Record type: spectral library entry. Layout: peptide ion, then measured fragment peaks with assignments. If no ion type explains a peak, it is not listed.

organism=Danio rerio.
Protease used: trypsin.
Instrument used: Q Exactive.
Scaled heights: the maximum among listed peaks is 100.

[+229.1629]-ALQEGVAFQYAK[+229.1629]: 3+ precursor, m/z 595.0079
120.081 94 imm(F)
136.076 17 imm(Y)
230.171 61 tag ion
301.208 15 b_1
376.277 47 y_1
447.314 76 y_2
542.352 17 b_3
610.379 42 y_3
728.416 100 b_5
799.489 12 a_6
827.483 32 b_6
898.524 13 b_7
Reliability: firm

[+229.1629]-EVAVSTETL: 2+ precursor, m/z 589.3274
102.056 18 imm(E)
132.102 16 y_1
230.171 55 tag ion
231.098 5 int. TE
233.150 17 y_2
331.218 8 a_1
359.213 39 b_1
430.287 5 a_2
458.281 39 b_2
501.324 16 a_3
529.319 100 b_3
628.390 36 b_4
697.411 21 b_5-H2O
715.418 30 b_5
798.455 17 b_6-H2O
Reliability: firm

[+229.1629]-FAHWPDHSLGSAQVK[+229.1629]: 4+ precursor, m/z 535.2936
101.072 13 imm(Q)
110.072 60 imm(H)
120.081 53 imm(F)
159.092 54 imm(W)
225.098 9 int. HS
230.170 55 tag ion
349.244 4 a_1
350.146 10 int. PDH
376.276 100 y_1
377.238 21 b_1
420.281 4 a_2
448.276 46 b_2
475.344 38 y_2
492.251 11 b_6++
557.340 22 a_3
560.780 4 b_7++
585.335 53 b_3
586.377 18 y_3-NH3
595.291 10 b_8-H2O++
603.403 9 y_3
604.297 10 b_8++
743.421 12 a_4
771.416 20 b_4
983.493 11 b_6
Reliability: firm

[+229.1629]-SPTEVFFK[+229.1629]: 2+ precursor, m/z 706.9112
120.081 14 imm(F)
230.170 100 tag ion
289.207 12 a_1
317.202 26 b_1
328.150 5 int. PTE
376.276 39 y_1
515.300 12 b_3
523.344 14 y_2
616.352 5 a_4
644.346 17 b_4
670.413 24 y_3
743.410 13 b_5
890.480 7 b_6
1096.626 14 y_7
Reliability: firm